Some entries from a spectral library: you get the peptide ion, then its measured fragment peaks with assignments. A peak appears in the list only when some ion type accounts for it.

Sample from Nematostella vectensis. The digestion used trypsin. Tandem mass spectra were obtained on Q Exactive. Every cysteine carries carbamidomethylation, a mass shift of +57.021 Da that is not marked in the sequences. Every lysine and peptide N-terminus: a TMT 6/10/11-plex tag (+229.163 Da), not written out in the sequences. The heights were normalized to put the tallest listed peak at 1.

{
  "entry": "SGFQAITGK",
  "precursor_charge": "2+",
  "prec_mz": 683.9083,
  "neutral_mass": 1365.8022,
  "x": [101.071,120.081,230.170,289.207,317.201,374.222,376.275,433.296,493.296,521.291,534.344,621.354,647.428,649.349,692.394,718.465,720.385,805.476,833.469,846.520,934.516,991.538,993.590,1050.612],
  "rel": [0.07,0.12,1.00,0.09,0.17,0.13,0.34,0.26,0.16,0.19,0.41,0.09,0.21,0.32,0.08,0.25,0.41,0.07,0.26,0.12,0.14,0.07,0.05,0.11],
  "ann": ["Q immonium","F immonium","tag ion","a1","b1","b2","y1","y2","a3","b3","y3","a4","y4","b4","a5","y5","b5","a6","b6","y6","b7","b8","y7","y8"]
}
Estimated confidence: secure, 99%

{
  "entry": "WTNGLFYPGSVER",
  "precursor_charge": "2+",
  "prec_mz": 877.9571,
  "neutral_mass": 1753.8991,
  "x": [112.087,120.081,136.075,158.092,175.118,224.102,230.169,242.112,304.160,341.180,388.253,416.248,517.295,627.307,631.336,644.334,688.359,807.395,920.515,948.510,954.461,1111.572,1124.568,1339.658],
  "rel": [0.05,0.12,0.14,0.05,0.51,0.05,1.00,0.08,0.04,0.04,0.13,0.22,0.08,0.10,0.06,0.17,0.11,0.06,0.04,0.18,0.06,0.10,0.05,0.10],
  "ann": ["R-NH3 immonium","F immonium","Y immonium","y1-NH3","y1","internal PGS-H2O","tag ion","internal PGS","y2","internal PGSV","a1","b1","b2","y6-NH3","b3","y6","b4","y7","a6","b6","y8","b7","y10","y12"]
}
Estimated confidence: secure, 99%

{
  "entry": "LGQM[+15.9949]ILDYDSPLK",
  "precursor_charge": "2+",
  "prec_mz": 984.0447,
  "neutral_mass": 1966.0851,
  "x": [101.071,136.075,230.170,315.258,343.253,376.275,400.275,489.358,500.339,528.333,586.411,611.369,673.443,675.365,724.453,837.538,1016.565,1066.561,1230.653],
  "rel": [0.07,0.16,1.00,0.14,0.20,0.54,0.11,0.05,0.11,0.15,0.21,0.12,0.54,0.04,0.08,0.07,0.04,0.06,0.14],
  "ann": ["Q immonium","Y immonium","tag ion","a1","b1","y1","b2","y2","a3","b3","y3","b4-CH4SO","y4","b4","b5-CH4SO","b6-CH4SO","b7","y7","b9-CH4SO"]
}
Estimated confidence: probable, 90%

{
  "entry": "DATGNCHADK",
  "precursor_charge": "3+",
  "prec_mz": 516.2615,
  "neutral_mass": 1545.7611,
  "x": [110.071,133.043,181.108,209.103,270.101,298.096,345.196,376.275,388.238,489.286,491.302,499.270,556.292,562.338,574.302,660.350,670.334,688.344,699.397,820.379,842.401,848.374,859.428,957.438,985.433,1056.470,1131.537,1171.497,1202.575],
  "rel": [1.00,0.23,0.02,0.04,0.02,0.03,0.07,0.32,0.02,0.01,0.32,0.01,0.03,0.54,0.13,0.07,0.02,0.31,0.23,0.19,0.02,0.21,0.04,0.10,0.06,0.02,0.02,0.04,0.02],
  "ann": ["H immonium","C(cam) immonium","internal HA-CO","internal HA","internal CH-CO","internal CH","b1","y1","a2","a3","y2","b3-H2O","b4-H2O","y3","b4","a5","b5-H2O","b5","y4","a6","y5-NH3","b6","y5","a7","b7","b8","y8","b9","y9"]
}
Estimated confidence: secure, 99%